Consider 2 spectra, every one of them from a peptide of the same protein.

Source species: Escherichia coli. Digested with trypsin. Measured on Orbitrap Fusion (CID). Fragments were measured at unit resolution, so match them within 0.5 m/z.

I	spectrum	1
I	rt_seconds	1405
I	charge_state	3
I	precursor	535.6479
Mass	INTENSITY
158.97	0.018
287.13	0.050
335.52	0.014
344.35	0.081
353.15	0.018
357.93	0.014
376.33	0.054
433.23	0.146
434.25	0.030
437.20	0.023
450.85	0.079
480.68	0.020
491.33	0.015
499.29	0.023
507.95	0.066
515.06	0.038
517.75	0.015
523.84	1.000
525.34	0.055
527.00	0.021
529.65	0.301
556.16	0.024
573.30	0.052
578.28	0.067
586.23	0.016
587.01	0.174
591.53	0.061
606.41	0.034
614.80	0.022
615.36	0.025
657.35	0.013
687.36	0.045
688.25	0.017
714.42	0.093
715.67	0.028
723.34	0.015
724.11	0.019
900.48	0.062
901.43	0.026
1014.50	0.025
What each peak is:
376.33  y1
433.23  y2
525.34  y8^2+
657.35  b4
714.42  b5
900.48  b6
450.85  b6^2+
1014.50  b7
507.95  b7^2+
587.01  b9^2+
615.36  b10^2+
687.36  y5-H2O
344.35  y5-H2O^2+
437.20  y6-H2O^2+
606.41  b10-H2O^2+
529.65  precursor-H2O^3+
434.25  y2 isotope
688.25  y5-H2O isotope
901.43  b6 isotope
Candidates, best first:
1. [TMT6plex]-LVNTGWNGTGK[TMT6plex] | 99%

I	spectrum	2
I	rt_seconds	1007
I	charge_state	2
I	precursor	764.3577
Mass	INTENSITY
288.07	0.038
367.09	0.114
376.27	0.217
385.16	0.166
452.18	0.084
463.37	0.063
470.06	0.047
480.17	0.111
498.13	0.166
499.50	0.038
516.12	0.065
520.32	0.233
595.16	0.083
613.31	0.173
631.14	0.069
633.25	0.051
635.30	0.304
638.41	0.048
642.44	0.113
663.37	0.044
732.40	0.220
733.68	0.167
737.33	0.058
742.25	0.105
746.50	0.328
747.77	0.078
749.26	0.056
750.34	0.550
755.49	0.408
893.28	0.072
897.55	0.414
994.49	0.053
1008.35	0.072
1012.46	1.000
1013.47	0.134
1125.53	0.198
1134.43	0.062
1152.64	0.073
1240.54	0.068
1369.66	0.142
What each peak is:
376.27  y1
463.37  y2
520.32  y3
635.30  y4
750.34  y5
897.55  y6
1012.46  y7
1125.53  y8
642.44  y10^2+
516.12  b5
631.14  b6
893.28  b8
1008.35  b9
732.40  y5-H2O
994.49  y7-H2O
633.25  y10-H2O^2+
385.16  b4-H2O
498.13  b5-H2O
613.31  b6-H2O
1134.43  b11-H2O
755.49  precursor-H2O^2+
1013.47  y7 isotope
Candidates, best first:
1. EDGTIDFDDGSK[TMT6plex] | 99%

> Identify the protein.
Phosphoenolpyruvate carboxykinase (ATP) (pckA, Q8X733).

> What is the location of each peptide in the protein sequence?
EDGTIDFDDGSK (317-328), LVNTGWNGTGK (438-448).

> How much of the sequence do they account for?
Out of 540 residues, 23; that is 4%.